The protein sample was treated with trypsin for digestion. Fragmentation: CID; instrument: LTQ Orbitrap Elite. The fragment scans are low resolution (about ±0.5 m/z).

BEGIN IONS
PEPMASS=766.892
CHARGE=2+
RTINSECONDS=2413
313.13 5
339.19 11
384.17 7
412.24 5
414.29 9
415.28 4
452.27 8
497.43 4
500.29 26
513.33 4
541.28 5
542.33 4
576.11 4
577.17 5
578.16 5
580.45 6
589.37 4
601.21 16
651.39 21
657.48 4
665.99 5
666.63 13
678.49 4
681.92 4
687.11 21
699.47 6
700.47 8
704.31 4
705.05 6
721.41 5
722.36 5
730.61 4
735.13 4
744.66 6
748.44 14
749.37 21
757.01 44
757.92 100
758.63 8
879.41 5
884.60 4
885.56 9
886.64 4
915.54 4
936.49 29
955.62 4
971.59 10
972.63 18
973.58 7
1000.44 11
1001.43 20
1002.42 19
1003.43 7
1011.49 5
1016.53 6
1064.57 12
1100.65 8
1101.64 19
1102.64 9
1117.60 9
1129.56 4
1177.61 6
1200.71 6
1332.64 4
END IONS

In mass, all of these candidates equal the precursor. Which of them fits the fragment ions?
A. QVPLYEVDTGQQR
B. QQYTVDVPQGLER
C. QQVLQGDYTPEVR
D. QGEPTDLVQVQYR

Pick C, QQVLQGDYTPEVR.

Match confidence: almost certain, 99%
Annotation: b3-NH3 = 339.19, b4-NH3 = 452.27, y4 = 500.29, y10++ = 589.37, y5 = 601.21, precursor-H2O++ = 757.92, y7 = 879.41, b8-NH3 = 915.54, y8 = 936.49, b9-NH3 = 1016.53, y9 = 1064.57, y10 = 1177.61